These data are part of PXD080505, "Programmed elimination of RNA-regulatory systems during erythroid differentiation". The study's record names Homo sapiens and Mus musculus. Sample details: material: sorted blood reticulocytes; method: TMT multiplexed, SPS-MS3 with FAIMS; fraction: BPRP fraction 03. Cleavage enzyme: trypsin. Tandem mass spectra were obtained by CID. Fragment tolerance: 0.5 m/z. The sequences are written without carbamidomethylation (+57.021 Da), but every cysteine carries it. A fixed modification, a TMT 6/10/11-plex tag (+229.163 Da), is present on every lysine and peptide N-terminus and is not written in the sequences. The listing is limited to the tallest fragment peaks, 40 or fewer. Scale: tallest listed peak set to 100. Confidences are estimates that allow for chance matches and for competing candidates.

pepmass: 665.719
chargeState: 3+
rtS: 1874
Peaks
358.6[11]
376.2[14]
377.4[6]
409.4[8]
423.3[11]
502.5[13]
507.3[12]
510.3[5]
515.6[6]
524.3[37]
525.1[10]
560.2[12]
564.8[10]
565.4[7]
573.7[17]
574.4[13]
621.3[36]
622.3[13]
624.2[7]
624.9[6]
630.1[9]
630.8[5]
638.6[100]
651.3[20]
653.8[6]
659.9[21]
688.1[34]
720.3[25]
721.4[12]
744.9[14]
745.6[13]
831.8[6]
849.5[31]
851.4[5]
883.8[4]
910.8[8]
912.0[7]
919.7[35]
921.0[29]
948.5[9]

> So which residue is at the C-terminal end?
K, that is, lysine.

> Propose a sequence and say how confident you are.
KEETTVEVNMK (confidence 0.99)

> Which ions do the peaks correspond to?
b(2)++ = 358.6 | y(1) = 376.2 | b(3)++ = 423.3 | y(2) = 507.3 | b(5)++ = 524.3 | b(6)-H2O++ = 564.8 | b(6)++ = 573.7 | y(3) = 621.3 | y(3) 13C = 622.3 | b(7)++ = 638.6 | parent-H2O+++ = 659.9 | b(8)++ = 688.1 | y(4) = 720.3 | y(4) 13C = 721.4 | b(9)++ = 744.9 | y(5) = 849.5 | y(6) = 948.5

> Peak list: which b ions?
b2, b3, b5, b6, b7, b8 and b9.

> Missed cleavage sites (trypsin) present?
1 left uncut: after K1.